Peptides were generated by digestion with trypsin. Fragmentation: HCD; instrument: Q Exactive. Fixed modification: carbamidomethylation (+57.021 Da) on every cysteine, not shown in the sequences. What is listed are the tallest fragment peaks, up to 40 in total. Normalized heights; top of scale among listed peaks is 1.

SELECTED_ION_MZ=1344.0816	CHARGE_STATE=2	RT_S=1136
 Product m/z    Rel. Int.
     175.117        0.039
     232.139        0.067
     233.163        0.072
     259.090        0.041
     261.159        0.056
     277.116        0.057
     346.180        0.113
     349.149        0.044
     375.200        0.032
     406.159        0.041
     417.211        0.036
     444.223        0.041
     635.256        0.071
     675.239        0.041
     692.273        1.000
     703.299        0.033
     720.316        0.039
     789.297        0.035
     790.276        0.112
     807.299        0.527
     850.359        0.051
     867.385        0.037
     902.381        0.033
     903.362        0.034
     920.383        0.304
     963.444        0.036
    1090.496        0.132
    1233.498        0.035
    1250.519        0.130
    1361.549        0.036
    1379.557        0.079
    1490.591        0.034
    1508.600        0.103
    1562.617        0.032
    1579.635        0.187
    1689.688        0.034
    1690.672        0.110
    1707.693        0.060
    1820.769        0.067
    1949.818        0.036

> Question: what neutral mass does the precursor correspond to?
That works out to 2686.149 Da: (m/z − 1.00728) × 2.

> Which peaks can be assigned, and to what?
175.12 y1, 232.14 y2, 233.16 a2, 259.09 EE internal, 261.16 b2, 277.12 FE internal, 346.18 y3, 349.15 NSF internal, 375.20 b3, 406.16 FEE internal, 444.22 b4-H2O, 635.26 y5, 692.27 y6, 790.28 y7-NH3, 807.30 y7, 850.36 b7-NH3, 867.39 b7, 902.38 y8-H2O, 903.36 y8-NH3, 920.38 y8, 963.44 b8-NH3, 1090.50 y10, 1233.50 y11-NH3, 1250.52 y11, 1361.55 y12-H2O, 1379.56 y12, 1490.59 y13-H2O, 1508.60 y13, 1562.62 y14-NH3, 1579.64 y14, 1689.69 y15-H2O, 1690.67 y15-NH3, 1707.69 y15, 1820.77 y16, 1949.82 y17

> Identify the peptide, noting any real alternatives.
FLNSFEELQAEECGILN(deam)GCENGR
Conf.: high, 99%

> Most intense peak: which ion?
The ion observed at m/z 692.273 is y6. It represents the last 6 residues (GCENGR), charge 1+.

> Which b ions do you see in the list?
b2, b3 and b7.

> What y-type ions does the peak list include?
y1, y2, y3, y5, y6, y7, y8, y10, y11, y12, y13, y14, y15, y16 and y17.